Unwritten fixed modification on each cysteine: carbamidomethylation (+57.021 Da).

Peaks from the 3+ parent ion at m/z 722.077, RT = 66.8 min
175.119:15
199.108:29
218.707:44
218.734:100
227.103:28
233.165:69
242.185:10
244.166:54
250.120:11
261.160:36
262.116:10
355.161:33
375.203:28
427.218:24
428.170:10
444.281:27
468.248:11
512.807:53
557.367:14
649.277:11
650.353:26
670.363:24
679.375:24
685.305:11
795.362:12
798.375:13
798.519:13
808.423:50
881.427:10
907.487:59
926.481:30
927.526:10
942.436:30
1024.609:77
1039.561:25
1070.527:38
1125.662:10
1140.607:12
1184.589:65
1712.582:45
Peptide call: LKPTIDEELTPEQLISLPK (confidence 0.90)
Molecular formula: C98H166N22O32; Monoisotopic mass: 2163.2039 Da; Explained intensity: 34%; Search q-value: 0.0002; Organism: Drosophila melanogaster; Observed mass: 2163.209 Da; Order not fixed by the main ion series: L1-K2, P3-E8, P11-E12, Q13-L14, S16-L17, P18-K19
Ion assignments: 1024.609 [y9] | 244.166 [y2] | 512.807 [y9^2+] | 355.161 [int. PEQ] | 926.481 [b8] | 444.281 [y4] | 1039.561 [b9] | 427.218 [int. PTID] | 557.367 [y5] | 798.519 [y7] | 1140.607 [b10] | 685.305 [int. PTIDEE] | 468.248 [int. PEQL] | 1125.662 [y10] | 242.185 [b2]
Apparently also in the isolation window: LFNYVEYEVLR, charge 2, m/z 722.88; its peaks: 175.119 [y1] | 261.160 [b2] | 375.203 [b3] | 679.375 [y5] | 808.423 [y6] | 907.487 [y7] | 1184.589 [y9]

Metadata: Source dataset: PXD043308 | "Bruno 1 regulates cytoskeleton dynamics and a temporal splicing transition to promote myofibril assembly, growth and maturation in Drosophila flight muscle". The sample material stems from Drosophila melanogaster. Dissected flight muscle (30 flies per sample) processed with iST kit (trypsin); peptides separated on 25 cm C18 nanoLC column, 100 min gradient; Q Exactive HF, data-dependent top-10 acquisition, label-free. Protease used: trypsin. These are HCD spectra acquired on Q Exactive HF.